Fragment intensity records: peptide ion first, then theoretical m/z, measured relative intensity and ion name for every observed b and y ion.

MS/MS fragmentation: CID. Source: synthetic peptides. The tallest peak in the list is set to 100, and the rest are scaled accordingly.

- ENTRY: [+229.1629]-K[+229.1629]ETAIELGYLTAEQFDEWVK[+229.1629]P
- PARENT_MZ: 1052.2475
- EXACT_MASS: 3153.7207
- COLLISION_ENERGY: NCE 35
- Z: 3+
Peak m/z|height [%]|Ion
473.328|18|y(2)
572.397|5|y(3)
622.387|5|b(7)++
732.429|14|b(9)++
758.476|9|y(4)
788.971|18|b(10)++
789.904|9|y(11)++
839.495|14|b(11)++
875.014|14|b(12)++
887.519|9|y(5)
888.555|9|b(4)
939.535|18|b(13)++
956.488|9|y(14)++
1001.640|5|b(5)
1002.546|18|y(6)
1003.564|41|b(14)++
1013.030|9|y(15)++
1077.552|14|y(16)++
1134.612|18|b(16)++
1149.614|9|y(7)
1199.133|32|b(17)++
1243.766|5|b(7)
1277.673|9|y(8)
1292.173|23|b(18)++
1341.707|100|b(19)++
1463.851|5|b(9)

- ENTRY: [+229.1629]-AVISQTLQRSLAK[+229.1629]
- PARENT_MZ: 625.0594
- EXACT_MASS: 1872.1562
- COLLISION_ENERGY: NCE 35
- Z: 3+
Peak m/z|height [%]|Ion
301.207|41|b(1)
376.276|59|y(1)
400.276|47|b(2)
402.269|6|y(5)++
447.313|82|y(2)
466.298|12|y(6)++
513.360|65|b(3)
522.840|18|y(7)++
560.397|41|y(3)
573.364|24|y(8)++
600.392|35|b(4)
613.875|41|b(9)++
637.393|6|y(9)++
647.429|82|y(4)
657.391|24|b(10)++
680.909|41|y(10)++
713.933|41|b(11)++
728.450|35|b(5)
737.451|100|y(11)++
749.451|24|b(12)++
786.985|94|y(12)++
829.498|41|b(6)
942.582|24|b(7)
1070.641|6|b(8)

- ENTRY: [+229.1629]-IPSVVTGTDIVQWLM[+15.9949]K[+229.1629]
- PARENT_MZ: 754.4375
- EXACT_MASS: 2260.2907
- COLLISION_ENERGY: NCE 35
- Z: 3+
Peak m/z|height [%]|Ion
262.159|1|y(2)++
318.701|1|y(3)++
343.254|17|b(1)
376.276|73|y(1)
411.741|16|y(4)++
440.307|3|b(2)
475.770|17|y(5)++
523.311|100|y(2)
525.304|13|y(6)++
527.339|7|b(3)
581.846|10|y(7)++
626.407|16|b(4)
636.395|63|y(3)
639.360|17|y(8)++
689.884|19|y(9)++
718.394|14|y(10)++
725.476|83|b(5)
818.453|7|y(12)++
822.474|47|y(4)
826.524|11|b(6)
883.545|4|b(7)
911.503|4|y(14)++
950.533|34|y(5)
960.029|1|y(15)++
984.593|6|b(8)
1049.602|14|y(6)
1099.620|14|b(9)
1162.686|3|y(7)
1212.704|10|b(10)
1277.713|3|y(8)
1311.772|17|b(11)
1378.760|1|y(9)
1439.831|11|b(12)

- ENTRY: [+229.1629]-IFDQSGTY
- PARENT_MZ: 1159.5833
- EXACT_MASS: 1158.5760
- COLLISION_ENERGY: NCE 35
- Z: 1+
Peak m/z|height [%]|Ion
343.254|6|b(1)
490.323|11|b(2)
555.241|1|y(5)
605.350|100|b(3)
733.408|29|b(4)
817.336|2|y(7)
820.440|23|b(5)
877.462|19|b(6)
978.509|38|b(7)

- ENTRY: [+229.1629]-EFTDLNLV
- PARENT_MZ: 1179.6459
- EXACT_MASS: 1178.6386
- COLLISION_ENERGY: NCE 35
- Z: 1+
Peak m/z|height [%]|Ion
359.213|4|b(1)
506.281|8|b(2)
607.329|8|b(3)
722.356|87|b(4)
835.440|37|b(5)
949.483|72|b(6)
1062.567|100|b(7)

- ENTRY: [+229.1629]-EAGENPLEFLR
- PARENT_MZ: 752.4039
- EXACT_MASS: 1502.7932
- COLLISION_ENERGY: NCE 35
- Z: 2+
Peak m/z|height [%]|Ion
288.203|3|y(2)
359.213|30|b(1)
430.250|17|b(2)
435.271|34|y(3)
487.271|14|b(3)
564.314|6|y(4)
616.314|42|b(4)
677.398|3|y(5)
730.357|100|b(5)
774.451|31|y(6)
827.410|8|b(6)
888.494|45|y(7)
940.494|21|b(7)
1017.536|6|y(8)
1069.536|64|b(8)
1074.558|32|y(9)
1145.595|55|y(10)
1216.605|20|b(9)
1329.689|18|b(10)

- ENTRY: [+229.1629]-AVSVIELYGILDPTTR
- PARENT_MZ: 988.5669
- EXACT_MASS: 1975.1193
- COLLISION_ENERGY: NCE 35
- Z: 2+
Peak m/z|height [%]|Ion
301.207|6|b(1)
400.276|9|b(2)
474.267|100|y(4)
487.308|13|b(3)
586.376|18|b(4)
589.294|3|y(5)
699.460|18|b(5)
702.378|4|y(6)
815.462|3|y(7)
828.503|36|b(6)
872.484|18|y(8)
941.587|33|b(7)
1035.547|15|y(9)
1104.650|23|b(8)
1148.631|15|y(10)
1161.672|16|b(9)
1274.756|17|b(10)
1277.674|15|y(11)
1387.840|9|b(11)
1390.758|16|y(12)
1489.826|4|y(13)
1502.867|57|b(12)
1576.858|12|y(14)
1675.927|6|y(15)

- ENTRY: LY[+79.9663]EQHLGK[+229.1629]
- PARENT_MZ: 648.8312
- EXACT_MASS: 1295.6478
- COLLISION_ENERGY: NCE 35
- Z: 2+
Peak m/z|height [%]|Ion
342.224|5|y(4)++
357.121|12|b(2)
376.276|22|y(1)
406.253|1|y(5)++
432.686|5|b(6)++
433.297|100|y(2)
470.774|10|y(6)++
486.164|12|b(3)
546.381|67|y(3)
592.289|12|y(7)++
614.222|15|b(4)
683.440|37|y(4)
751.281|32|b(5)
811.499|7|y(5)
864.365|41|b(6)
921.387|8|b(7)
940.541|3|y(6)

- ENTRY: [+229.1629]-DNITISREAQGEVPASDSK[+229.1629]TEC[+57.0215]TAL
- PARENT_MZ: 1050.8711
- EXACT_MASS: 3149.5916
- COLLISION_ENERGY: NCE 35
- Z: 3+
Peak m/z|height [%]|Ion
345.197|10|b(1)
459.240|7|b(2)
515.298|3|b(7)++
526.286|2|y(7)++
572.324|6|b(3)
579.819|3|b(8)++
593.260|2|y(5)
615.338|2|b(9)++
670.832|2|y(10)++
673.372|6|b(4)
679.367|7|b(10)++
694.308|2|y(6)
706.350|2|y(11)++
707.878|9|b(11)++
754.877|10|y(12)++
772.399|100|b(12)++
786.456|11|b(5)
804.411|6|y(13)++
821.934|62|b(13)++
870.460|6|b(14)++
873.488|5|b(6)
897.443|5|y(15)++
905.978|13|b(15)++
949.495|20|b(16)++
961.472|3|y(16)++
996.991|7|y(17)++
1007.008|91|b(17)++
1029.589|25|b(7)
1138.598|56|y(8)
1139.563|25|y(19)++
1158.632|2|b(8)
1183.079|8|y(20)++
1229.669|6|b(9)
1239.621|5|y(21)++
1253.625|6|y(9)
1290.145|7|y(22)++
1340.656|7|y(10)
1344.198|4|b(21)++
1346.687|9|y(23)++
1357.727|3|b(10)
1403.708|22|y(24)++
1411.694|6|y(11)
1414.749|2|b(11)
1424.213|2|b(22)++
1474.737|1|b(23)++
1508.746|39|y(12)
1543.791|9|b(12)
1607.815|7|y(13)
1642.860|16|b(13)
1739.913|4|b(14)
1793.879|2|y(15)
1810.950|1|b(15)
1992.975|2|y(17)

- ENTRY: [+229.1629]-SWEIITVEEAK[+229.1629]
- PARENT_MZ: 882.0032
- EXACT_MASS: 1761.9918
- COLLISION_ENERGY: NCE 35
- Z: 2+
Peak m/z|height [%]|Ion
317.202|14|b(1)
376.276|31|y(1)
447.313|49|y(2)
503.282|17|b(2)
576.355|41|y(3)
630.866|3|y(9)++
632.324|100|b(3)
705.398|79|y(4)
723.906|1|y(10)++
745.408|92|b(4)
804.466|68|y(5)
858.492|93|b(5)
905.514|97|y(6)
959.540|38|b(6)
1018.598|83|y(7)
1058.608|17|b(7)
1131.682|60|y(8)
1187.651|33|b(8)
1260.725|24|y(9)
1316.694|34|b(9)
1387.731|18|b(10)
1446.804|16|y(10)